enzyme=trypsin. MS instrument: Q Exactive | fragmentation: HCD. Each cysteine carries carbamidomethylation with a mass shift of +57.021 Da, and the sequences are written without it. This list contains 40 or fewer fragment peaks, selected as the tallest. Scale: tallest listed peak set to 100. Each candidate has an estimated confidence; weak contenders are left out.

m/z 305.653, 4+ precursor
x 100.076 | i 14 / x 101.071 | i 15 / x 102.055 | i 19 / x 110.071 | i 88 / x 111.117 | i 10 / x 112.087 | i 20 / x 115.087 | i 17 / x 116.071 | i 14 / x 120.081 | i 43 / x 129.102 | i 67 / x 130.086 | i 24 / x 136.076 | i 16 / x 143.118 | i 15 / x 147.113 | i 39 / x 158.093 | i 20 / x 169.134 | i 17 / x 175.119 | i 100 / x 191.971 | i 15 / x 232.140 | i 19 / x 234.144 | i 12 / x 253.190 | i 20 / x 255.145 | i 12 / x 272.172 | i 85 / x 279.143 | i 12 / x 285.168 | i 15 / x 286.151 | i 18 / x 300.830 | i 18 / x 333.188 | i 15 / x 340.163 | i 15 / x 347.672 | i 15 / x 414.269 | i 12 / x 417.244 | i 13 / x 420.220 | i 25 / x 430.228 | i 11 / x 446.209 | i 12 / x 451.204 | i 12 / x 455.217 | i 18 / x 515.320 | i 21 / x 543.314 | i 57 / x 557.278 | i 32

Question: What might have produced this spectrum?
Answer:
#1 NPVGTGHHSTGR: 99%

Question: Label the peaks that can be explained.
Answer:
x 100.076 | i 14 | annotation ? / x 101.071 | i 15 | annotation ? / x 102.055 | i 19 | annotation ? / x 110.071 | i 88 | annotation immonium H / x 111.117 | i 10 | annotation ? / x 112.087 | i 20 | annotation immonium R-NH3 / x 115.087 | i 17 | annotation ? / x 116.071 | i 14 | annotation ? / x 120.081 | i 43 | annotation ? / x 129.102 | i 67 | annotation ? / x 130.086 | i 24 | annotation ? / x 136.076 | i 16 | annotation ? / x 143.118 | i 15 | annotation ? / x 147.113 | i 39 | annotation ? / x 158.093 | i 20 | annotation y1-NH3 / x 169.134 | i 17 | annotation ? / x 175.119 | i 100 | annotation y1 / x 191.971 | i 15 | annotation ? / x 232.140 | i 19 | annotation y2 / x 234.144 | i 12 | annotation ? / x 253.190 | i 20 | annotation ? / x 255.145 | i 12 | annotation ? / x 272.172 | i 85 | annotation ? / x 279.143 | i 12 | annotation y5++ / x 285.168 | i 15 | annotation ? / x 286.151 | i 18 | annotation ? / x 300.830 | i 18 | annotation ? / x 333.188 | i 15 | annotation y3 / x 340.163 | i 15 | annotation ? / x 347.672 | i 15 | annotation y6++ / x 414.269 | i 12 | annotation ? / x 417.244 | i 13 | annotation ? / x 420.220 | i 25 | annotation y4 / x 430.228 | i 11 | annotation ? / x 446.209 | i 12 | annotation y9-H2O++ / x 451.204 | i 12 | annotation ? / x 455.217 | i 18 | annotation y9++ / x 515.320 | i 21 | annotation ? / x 543.314 | i 57 | annotation ? / x 557.278 | i 32 | annotation y5

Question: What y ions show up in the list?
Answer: y1, y2, y3, y4, y5, y6 and y9.

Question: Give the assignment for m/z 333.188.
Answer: That's y3 at m/z 333.188, in other words the last 3 residues (TGR), charge 1+.

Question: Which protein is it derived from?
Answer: Cold-regulated protein (Ccor2, G0YVW8), residues 111 to 122.